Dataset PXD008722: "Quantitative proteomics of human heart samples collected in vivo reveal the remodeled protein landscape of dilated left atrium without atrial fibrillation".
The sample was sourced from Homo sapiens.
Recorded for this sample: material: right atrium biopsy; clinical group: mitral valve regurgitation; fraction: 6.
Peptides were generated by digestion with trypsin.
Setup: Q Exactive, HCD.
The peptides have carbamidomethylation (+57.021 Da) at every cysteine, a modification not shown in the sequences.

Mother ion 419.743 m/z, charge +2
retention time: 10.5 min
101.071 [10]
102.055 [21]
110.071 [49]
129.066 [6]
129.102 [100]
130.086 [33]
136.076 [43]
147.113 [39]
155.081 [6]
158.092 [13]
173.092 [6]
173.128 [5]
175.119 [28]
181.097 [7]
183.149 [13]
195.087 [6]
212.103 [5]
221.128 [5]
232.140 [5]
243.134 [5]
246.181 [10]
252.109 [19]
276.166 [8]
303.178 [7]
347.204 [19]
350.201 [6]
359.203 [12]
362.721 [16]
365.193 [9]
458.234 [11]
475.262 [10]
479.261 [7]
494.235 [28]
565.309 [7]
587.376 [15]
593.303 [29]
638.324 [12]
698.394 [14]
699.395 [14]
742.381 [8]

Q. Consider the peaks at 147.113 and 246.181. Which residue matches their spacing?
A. Spacing 99.068 -> valine (V), residue mass 99.068.

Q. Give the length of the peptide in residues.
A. 8 residues long.

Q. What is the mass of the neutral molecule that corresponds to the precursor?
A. Multiplying (m/z − 1.00728) by 2 gives a neutral mass of 837.471 Da.

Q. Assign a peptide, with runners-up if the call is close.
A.
* GGHLEVVK, probability 99%

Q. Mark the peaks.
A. 102.055: imm E | 110.071: imm H | 129.102: y1-H2O | 130.086: y1-NH3 | 147.113: y1 | 246.181: y2 | 252.109: b3 | 362.721: y6++ | 365.193: b4 | 479.261: internal HLEV | 494.235: b5 | 565.309: a6 | 587.376: y5 | 593.303: b6

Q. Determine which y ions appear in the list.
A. y1, y2, y5 and y6.

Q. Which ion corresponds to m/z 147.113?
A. m/z 147.113 corresponds to y1, i.e. the last residue (K), charge 1+.

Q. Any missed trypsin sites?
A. It has none.

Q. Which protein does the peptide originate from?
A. Ankyrin repeat domain-containing protein 2 (ANKRD2, Q9GZV1), residues 224 to 231.